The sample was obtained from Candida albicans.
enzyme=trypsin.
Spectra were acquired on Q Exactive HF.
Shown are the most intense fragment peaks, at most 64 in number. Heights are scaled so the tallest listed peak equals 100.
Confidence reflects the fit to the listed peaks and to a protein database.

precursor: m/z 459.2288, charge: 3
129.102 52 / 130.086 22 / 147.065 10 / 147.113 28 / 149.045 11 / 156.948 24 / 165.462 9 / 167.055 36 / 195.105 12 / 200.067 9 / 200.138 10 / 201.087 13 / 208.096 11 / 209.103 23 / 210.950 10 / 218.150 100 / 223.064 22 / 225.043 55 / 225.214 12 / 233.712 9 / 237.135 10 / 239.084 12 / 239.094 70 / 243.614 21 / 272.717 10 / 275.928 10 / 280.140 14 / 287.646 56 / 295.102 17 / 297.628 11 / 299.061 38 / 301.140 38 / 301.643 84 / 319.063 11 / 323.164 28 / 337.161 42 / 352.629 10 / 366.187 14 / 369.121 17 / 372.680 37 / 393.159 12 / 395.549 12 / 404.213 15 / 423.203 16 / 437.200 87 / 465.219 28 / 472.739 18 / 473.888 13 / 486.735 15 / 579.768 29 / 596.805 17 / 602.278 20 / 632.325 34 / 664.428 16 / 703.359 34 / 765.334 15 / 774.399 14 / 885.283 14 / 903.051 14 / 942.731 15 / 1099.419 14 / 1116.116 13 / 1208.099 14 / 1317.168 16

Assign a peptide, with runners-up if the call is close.
- GGAHAAHAAEVADAK (prob. 99%)

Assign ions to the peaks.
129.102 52 [y(1)-H2O] / 130.086 22 [y(1)-NH3] / 147.065 10 [?] / 147.113 28 [y(1)] / 149.045 11 [?] / 156.948 24 [?] / 165.462 9 [?] / 167.055 36 [?] / 195.105 12 [?] / 200.067 9 [?] / 200.138 10 [y(2)-H2O] / 201.087 13 [?] / 208.096 11 [?] / 209.103 23 [?] / 210.950 10 [?] / 218.150 100 [y(2)] / 223.064 22 [?] / 225.043 55 [?] / 225.214 12 [?] / 233.712 9 [?] / 237.135 10 [?] / 239.084 12 [?] / 239.094 70 [?] / 243.614 21 [?] / 272.717 10 [?] / 275.928 10 [?] / 280.140 14 [AHA internal] / 287.646 56 [?] / 295.102 17 [?] / 297.628 11 [?] / 299.061 38 [?] / 301.140 38 [?] / 301.643 84 [b(7)^2] / 319.063 11 [?] / 323.164 28 [?] / 337.161 42 [b(8)^2] / 352.629 10 [?] / 366.187 14 [?] / 369.121 17 [?] / 372.680 37 [b(9)^2] / 393.159 12 [?] / 395.549 12 [?] / 404.213 15 [y(4)] / 423.203 16 [?] / 437.200 87 [b(10)^2] / 465.219 28 [b(6)] / 472.739 18 [?] / 473.888 13 [?] / 486.735 15 [b(11)^2] / 579.768 29 [b(13)^2] / 596.805 17 [?] / 602.278 20 [b(7)] / 632.325 34 [y(6)] / 664.428 16 [?] / 703.359 34 [y(7)] / 765.334 15 [?] / 774.399 14 [y(8)] / 885.283 14 [?] / 903.051 14 [?] / 942.731 15 [?] / 1099.419 14 [?] / 1116.116 13 [?] / 1208.099 14 [?] / 1317.168 16 [?]

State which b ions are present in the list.
b6, b7, b8, b9, b10, b11 and b13.

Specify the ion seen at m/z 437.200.
For m/z 437.200, the assignment is b(10)^2: the first 10 residues (GGAHAAHAAE), charge 2+.